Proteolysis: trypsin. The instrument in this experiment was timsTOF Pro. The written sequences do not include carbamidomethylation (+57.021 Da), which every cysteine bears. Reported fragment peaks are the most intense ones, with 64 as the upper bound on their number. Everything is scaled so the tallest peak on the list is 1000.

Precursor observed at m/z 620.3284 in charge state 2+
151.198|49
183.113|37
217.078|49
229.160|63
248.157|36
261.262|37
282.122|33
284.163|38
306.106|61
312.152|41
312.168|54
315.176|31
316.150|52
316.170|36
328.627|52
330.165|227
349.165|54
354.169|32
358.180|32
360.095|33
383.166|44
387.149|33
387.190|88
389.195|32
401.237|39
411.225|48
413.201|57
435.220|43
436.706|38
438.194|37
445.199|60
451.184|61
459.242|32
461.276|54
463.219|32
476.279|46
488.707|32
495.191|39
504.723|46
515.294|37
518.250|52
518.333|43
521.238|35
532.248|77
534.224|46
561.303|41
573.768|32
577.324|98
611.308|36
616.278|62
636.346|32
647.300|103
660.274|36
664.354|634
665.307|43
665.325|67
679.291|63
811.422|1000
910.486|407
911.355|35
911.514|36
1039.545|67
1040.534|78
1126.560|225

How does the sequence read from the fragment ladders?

Precursor m/z = 620.3284, charge = 2+, neutral mass = 1238.642 Da.

The y ions, taken from the C-terminus, build up from water plus a proton (19.018):
y2 248.157: +229.139 = possibly K + T (order not shown)
y4 476.279: +228.122 = possibly D + L/I, or E + V (order not shown)
y5 577.324: +101.045 = T
y6 664.354: +87.030 = S
y7 811.422: +147.068 = F
y8 910.486: +99.064 = V
y9 1039.545: +129.059 = E
y10 1126.560: +87.015 = S
What remains between the final y ion and the whole peptide (MH+)? 113.09 = L/I

Together the steps give LSEVFST[228.122][229.139], with each open stretch written as its mass. L = Leu or Ile.

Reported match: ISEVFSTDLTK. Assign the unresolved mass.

- DL: calculated 228.111, observed 228.122
- TK: calculated 229.143, observed 229.139
Peptide mass: 1238.639 Da (calculated).

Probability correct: 99%
What each peak is:
  183.113 b2-H2O
  248.157 y2
  312.152 b3-H2O
  316.150 int. SEV
  330.165 b3
  411.225 b4-H2O
  451.184 int. FSTD
  459.242 y4-NH3
  463.219 int. SEVF
  476.279 y4
  577.324 y5
  664.354 y6
  811.422 y7
  910.486 y8
  1039.545 y9
  1126.560 y10